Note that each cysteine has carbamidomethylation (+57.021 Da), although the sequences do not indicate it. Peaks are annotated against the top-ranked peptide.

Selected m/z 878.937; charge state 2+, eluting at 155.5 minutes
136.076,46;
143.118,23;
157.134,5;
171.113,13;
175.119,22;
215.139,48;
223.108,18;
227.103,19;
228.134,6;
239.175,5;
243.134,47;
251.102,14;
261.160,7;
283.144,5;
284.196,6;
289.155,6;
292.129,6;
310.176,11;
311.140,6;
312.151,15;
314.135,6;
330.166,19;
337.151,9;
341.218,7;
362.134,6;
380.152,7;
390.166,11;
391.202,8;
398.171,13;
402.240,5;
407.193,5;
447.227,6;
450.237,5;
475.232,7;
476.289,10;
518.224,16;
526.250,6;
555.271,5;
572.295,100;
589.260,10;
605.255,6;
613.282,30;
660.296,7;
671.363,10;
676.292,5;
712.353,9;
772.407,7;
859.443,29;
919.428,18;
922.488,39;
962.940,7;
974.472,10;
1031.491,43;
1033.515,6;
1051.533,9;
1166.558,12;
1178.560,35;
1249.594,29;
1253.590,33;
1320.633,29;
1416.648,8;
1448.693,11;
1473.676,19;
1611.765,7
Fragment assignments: 310.176 (y2 +YK), 526.250 (y4 +TD), 613.282 (y5 +S), 712.353 (y6 +V), 922.488 (y8 +PL), 1051.533 (y9 +E), 1166.558 (y10 +D), 1253.590 (y11 +S), 1416.648 (y12 +Y), 1473.676 (y13 +G), 171.113 (b2 +GI), 284.196 (b3 +L), 341.218 (b4 +G), 407.193 (y3-H2O), 1033.515 (y9-H2O), 143.118 (a2), 136.076 (imm Y)
Candidate: GILGYSDEPLVSTDYK
Chance of being right: 99%
Lower-ranked matches: nothing close
Mods: none | Elemental formula: C79H121N17O28 | Calculated mass: 1755.8567 Da | Matched intensity: 28% | Neutral mass: 1755.859 Da | Residues the ladder does not order: G1-I2, P9-L10, T13-D14, Y15-K16

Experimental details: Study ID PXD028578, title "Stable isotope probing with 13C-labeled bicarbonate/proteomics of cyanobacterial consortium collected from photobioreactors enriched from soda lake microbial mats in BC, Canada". This one is from Phormidium sp. OSCR. Conditions of this sample: material: cell pellet; treatment: 13C-bicarbonate (2% 13C); setting: stirred photobioreactor, 16:8 h light:dark. Digestion was done with trypsin. Acquisition: HCD on Q Exactive.